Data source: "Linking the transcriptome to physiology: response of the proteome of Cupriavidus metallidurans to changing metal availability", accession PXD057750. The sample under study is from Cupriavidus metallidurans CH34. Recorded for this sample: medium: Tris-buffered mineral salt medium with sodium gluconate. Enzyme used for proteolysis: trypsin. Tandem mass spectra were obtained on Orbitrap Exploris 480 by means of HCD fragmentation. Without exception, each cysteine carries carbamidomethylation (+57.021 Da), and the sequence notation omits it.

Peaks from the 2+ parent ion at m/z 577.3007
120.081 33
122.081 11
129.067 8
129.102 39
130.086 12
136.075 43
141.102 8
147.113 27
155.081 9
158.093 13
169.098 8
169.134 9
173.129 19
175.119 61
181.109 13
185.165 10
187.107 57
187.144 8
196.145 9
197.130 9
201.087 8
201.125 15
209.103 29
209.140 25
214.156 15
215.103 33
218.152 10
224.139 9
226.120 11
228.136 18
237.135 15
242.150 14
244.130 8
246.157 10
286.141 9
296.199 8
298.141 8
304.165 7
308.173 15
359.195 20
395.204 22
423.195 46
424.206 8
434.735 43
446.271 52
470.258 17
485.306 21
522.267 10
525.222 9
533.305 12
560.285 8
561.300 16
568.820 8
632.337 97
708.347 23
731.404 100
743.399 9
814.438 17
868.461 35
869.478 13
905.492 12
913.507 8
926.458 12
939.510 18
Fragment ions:
ion	m/z
y1 +R	175.119
y2 +A	246.157
y4 +LS	446.271
y5 +D	561.300
y6 +A	632.337
y7 +V	731.404
y8 +H	868.461
y8++	434.735
y9 +A	939.510
y9++	470.258
b2 +DV	215.103
b3 +A	286.141
b4 +H	423.195
b5 +V	522.267
y1-NH3	158.093
a2	187.107
a4	395.204
int LS-CO	173.129
int AH-CO	181.109
int LS	201.125
int AH	209.103
int HV-CO	209.140
int HV	237.135
int VAH	308.173
Putative IDs:
1. DVAHVADLSAR (99%)
Formula: C48H80N16O17; Monoisotopic mass: 1152.5887 Da; Precursor error: -1.6 ppm; Matched intensity: 59%; Backbone bonds with an ion: 8 of 10; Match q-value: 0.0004; Precursor neutral mass: 1152.587 Da; Termini: one end was not made by the enzyme